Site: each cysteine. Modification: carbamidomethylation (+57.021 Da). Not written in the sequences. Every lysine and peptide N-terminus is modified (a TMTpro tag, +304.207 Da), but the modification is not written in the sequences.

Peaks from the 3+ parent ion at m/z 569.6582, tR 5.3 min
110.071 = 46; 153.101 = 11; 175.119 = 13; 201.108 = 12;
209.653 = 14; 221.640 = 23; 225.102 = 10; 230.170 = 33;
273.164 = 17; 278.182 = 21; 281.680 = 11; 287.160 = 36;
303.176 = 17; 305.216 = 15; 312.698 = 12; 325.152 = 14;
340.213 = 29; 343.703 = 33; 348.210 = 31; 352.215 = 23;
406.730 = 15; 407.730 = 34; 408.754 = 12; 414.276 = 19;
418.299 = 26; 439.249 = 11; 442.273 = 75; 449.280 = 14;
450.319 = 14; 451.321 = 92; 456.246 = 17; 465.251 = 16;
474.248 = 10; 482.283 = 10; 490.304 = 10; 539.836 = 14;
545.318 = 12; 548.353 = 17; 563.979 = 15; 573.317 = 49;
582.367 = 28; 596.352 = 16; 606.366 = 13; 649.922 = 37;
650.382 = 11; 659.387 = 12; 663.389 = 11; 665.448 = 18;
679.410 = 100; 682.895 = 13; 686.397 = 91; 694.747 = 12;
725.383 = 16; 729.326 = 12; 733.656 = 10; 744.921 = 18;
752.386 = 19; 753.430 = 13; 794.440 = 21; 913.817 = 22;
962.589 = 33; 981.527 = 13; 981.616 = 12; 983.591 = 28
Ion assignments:
ion	m/z
y1	451.321
y2	582.367
y3	679.410
y3++	340.213
y4	794.440
b1	442.273
b1++	221.640
b2	573.317
b2++	287.160
b3	686.397
b3++	343.703
b4++	407.730
a1	414.276
a2	545.318
precursor-NH3+++	563.979
int(LQVD)	456.246
immonium H	110.071
cleaved tag	305.216
Likeliest peptide: HMLQVDPMK, probability 99%
Modified residues: only the fixed ones | Chemical formula: C63[13C]14H129N15[15N]4O19S2 | Calculated monoisotopic mass: 1705.9505 Da | Intensity explained: 50% | Backbone bonds with an ion: 8 of 8 | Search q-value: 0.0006

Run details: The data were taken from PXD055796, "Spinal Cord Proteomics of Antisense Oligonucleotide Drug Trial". Material from Homo sapiens was analysed. Sample conditions: run type: fraction series; material: spinal cord tissue; extract: high-pH reversed-phase peptide fraction; fraction: 05. For digestion, trypsin was used. Mass spectrometer: Orbitrap Astral. Fragmentation method: HCD.